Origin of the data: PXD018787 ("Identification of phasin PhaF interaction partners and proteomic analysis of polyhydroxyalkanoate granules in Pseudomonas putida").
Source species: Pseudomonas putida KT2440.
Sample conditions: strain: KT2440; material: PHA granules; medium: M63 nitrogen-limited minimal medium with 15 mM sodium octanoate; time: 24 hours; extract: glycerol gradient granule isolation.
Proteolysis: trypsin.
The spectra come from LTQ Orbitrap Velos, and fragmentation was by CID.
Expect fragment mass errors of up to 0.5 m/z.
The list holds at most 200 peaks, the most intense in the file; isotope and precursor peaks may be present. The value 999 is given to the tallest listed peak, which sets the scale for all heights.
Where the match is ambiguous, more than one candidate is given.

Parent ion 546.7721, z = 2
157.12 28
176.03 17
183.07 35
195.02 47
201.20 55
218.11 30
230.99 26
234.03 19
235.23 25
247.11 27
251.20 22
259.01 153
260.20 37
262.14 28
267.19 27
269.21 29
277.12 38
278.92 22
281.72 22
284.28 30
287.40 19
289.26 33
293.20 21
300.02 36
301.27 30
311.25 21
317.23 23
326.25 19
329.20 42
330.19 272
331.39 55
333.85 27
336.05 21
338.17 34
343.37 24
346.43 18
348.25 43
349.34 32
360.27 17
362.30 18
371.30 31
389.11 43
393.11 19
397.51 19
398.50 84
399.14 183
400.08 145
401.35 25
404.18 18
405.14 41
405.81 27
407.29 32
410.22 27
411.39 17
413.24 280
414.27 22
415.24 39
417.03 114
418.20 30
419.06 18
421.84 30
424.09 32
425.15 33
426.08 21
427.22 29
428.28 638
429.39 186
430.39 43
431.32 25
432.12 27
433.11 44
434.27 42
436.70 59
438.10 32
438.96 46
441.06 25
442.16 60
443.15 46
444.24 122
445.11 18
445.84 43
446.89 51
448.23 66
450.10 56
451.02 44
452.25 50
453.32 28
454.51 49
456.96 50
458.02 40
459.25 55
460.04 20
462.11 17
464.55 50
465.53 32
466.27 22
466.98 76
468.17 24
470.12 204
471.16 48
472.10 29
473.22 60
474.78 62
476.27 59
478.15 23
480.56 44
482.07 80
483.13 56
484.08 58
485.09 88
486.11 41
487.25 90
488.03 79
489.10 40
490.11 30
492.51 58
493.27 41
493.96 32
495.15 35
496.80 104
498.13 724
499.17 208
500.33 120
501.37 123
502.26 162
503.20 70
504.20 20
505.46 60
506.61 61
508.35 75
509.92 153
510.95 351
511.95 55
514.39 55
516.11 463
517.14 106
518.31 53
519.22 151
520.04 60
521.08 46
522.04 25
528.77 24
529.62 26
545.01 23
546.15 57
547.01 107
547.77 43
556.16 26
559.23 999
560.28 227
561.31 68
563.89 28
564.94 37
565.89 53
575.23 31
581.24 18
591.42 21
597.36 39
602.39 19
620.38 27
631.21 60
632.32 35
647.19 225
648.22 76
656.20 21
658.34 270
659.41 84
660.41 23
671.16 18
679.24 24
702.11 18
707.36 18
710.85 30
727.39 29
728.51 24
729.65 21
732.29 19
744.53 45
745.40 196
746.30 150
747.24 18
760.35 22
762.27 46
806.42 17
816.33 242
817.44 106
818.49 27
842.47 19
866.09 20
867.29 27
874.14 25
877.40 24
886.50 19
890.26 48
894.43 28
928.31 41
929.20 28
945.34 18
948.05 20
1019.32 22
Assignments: 559.23 y5, 428.28 y4, 516.11 b5-18, 330.19 b3-18 or y6^2+, 658.34 y6, 816.33 y8, 560.28 y5 13C, 647.19 b6-18, 745.40 y7, 429.39 y4 13C, 259.01 b2-18, 417.03 b4-18, 817.44 y8 13C, 517.14 b5-18 13C, 659.41 y6 13C, 648.22 b6-18 13C, 762.27 b7, 277.12 b2, 218.11 y2, 418.20 b4-18 13C, 727.39 y7-18
Top hit: EM[+15.9949]ASVMPLAK (99%)
Mods: oxidation on M2
Calculated mass: 1091.5355 Da
Error: -5.4 ppm
Share of listed intensity explained: 33%
Backbone bonds with an ion: 7 of 9
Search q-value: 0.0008
From protein: DUF3313 domain-containing protein (PP_3145, Q88I56)
Location: 151-160
Organism: Pseudomonas putida
Measured neutral mass: 1091.530 Da